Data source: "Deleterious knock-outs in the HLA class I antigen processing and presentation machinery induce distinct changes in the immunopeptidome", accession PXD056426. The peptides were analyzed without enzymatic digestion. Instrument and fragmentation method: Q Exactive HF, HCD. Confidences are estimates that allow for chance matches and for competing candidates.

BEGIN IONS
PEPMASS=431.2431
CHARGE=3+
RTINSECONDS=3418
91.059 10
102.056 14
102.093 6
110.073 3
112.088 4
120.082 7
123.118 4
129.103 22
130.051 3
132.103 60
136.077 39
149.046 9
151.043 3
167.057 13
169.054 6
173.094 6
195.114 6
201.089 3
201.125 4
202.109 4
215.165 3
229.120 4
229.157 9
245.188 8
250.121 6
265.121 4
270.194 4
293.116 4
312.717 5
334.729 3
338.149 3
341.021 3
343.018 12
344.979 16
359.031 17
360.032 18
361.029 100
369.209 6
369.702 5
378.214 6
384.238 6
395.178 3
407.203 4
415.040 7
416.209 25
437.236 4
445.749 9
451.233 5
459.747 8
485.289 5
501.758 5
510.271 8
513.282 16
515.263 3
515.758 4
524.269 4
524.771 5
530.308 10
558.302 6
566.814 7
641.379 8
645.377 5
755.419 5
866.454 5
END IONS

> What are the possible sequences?
RLNEKNYELL
Estimated confidence: very strong, 99%

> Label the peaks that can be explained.
y1 132.103; y2 245.188; b2 270.194; b3 384.238; b4 513.282; b5 641.379; b6 755.419; b6++ 378.214; b7++ 459.747; b8++ 524.269; b6-H2O++ 369.209; b6-NH3++ 369.702; b7-NH3++ 451.233; b8-H2O++ 515.263; b8-NH3++ 515.758; a4 485.289; imm(E) 102.056; imm(R-NH3) 112.088; imm(Y) 136.077; b8++ 13C 524.771

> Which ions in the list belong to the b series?
b2, b3, b4, b5, b6, b7 and b8.